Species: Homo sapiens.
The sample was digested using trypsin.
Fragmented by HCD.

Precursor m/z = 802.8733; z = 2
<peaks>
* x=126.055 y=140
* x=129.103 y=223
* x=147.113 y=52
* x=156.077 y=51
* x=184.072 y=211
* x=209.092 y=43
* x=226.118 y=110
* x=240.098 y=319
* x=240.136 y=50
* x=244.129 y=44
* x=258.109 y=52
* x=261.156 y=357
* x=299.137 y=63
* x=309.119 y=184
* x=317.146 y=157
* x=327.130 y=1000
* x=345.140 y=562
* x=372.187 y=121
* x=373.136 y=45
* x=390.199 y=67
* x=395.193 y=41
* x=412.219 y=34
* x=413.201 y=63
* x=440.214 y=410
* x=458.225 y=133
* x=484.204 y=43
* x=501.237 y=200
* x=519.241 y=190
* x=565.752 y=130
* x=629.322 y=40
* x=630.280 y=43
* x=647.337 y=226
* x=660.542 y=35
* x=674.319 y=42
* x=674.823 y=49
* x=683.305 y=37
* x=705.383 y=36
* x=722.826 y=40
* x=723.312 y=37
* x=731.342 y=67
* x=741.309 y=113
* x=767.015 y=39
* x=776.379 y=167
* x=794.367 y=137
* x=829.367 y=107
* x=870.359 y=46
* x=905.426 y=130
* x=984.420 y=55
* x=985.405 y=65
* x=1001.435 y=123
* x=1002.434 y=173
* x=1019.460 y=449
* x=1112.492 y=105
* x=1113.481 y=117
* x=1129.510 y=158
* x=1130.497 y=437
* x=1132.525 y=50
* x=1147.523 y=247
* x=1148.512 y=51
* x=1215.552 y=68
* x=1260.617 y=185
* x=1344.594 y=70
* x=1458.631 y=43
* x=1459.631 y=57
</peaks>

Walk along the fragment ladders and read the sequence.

Given a precursor m/z of 802.8733 and a charge of 2+, the neutral mass equals 1603.732 Da.

y ions: C-terminus first, starting mass water plus a proton (19.018):
y1 147.113: +128.095 = K
y2 261.156: +114.043 = N
y3 390.199: +129.043 = E
y4 519.241: +129.042 = E
y5 647.337: +128.096 = K
y6 776.379: +129.042 = E
y7 905.426: +129.047 = E
y8 1019.460: +114.034 = N
y9 1147.523: +128.063 = Q
y10 1260.617: +113.094 = L/I
Last y ion to whole peptide (MH+): 344.12 = a gap that this step does not resolve

b ladder, read from the N-terminal end, beginning with a proton (1.007):
b2 258.109: +257.102 = possibly A + W, or C(+57.02) + P, or E + Q (order not shown)
b3 345.140: +87.031 = S
b4 458.225: +113.085 = L/I
b(n) 829.367: +371.142 = a gap that this step does not resolve
b(n) 1215.552: +386.185 = a gap that this step does not resolve
b(n) 1344.594: +129.042 = E
b(n) 1458.631: +114.037 = N
(MH+ - H2O) less the final b ion: 128.10 = K

Sequence with mass gaps: {257.102}SLQNEEKEENK. L = Leu or Ile.

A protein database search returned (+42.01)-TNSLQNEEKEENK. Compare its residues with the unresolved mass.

- (+42.01)-TN: calculated 257.101, observed 257.102
Peptide mass: 1603.733 Da (calculated).

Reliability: 99%
Ions assigned:
327.130  b3-H2O
345.140  b3
1019.460  y8
1130.497  y9-NH3
440.214  b4-H2O
261.156  y2
240.098  b2-H2O
1147.523  y9
647.337  y5
129.103  y1-H2O
519.241  y4
1260.617  y10
1002.434  y8-NH3
776.379  y6
1129.510  y9-H2O
317.146  a3
794.367  p-NH3 2+
458.225  b4
905.426  y7
565.752  y9-NH3 2+
372.187  y3-H2O
829.367  b7
1344.594  b11
1215.552  b10
390.199  y3
731.342  y12 2+
1459.631  b12 iso1
147.113  y1
258.109  b2
674.823  y11 2+ iso1
373.136  int. NEE
244.129  y2-NH3
1458.631  b12
674.319  y11 2+
722.826  y12-NH3 2+
629.322  y5-H2O
683.305  b6-NH3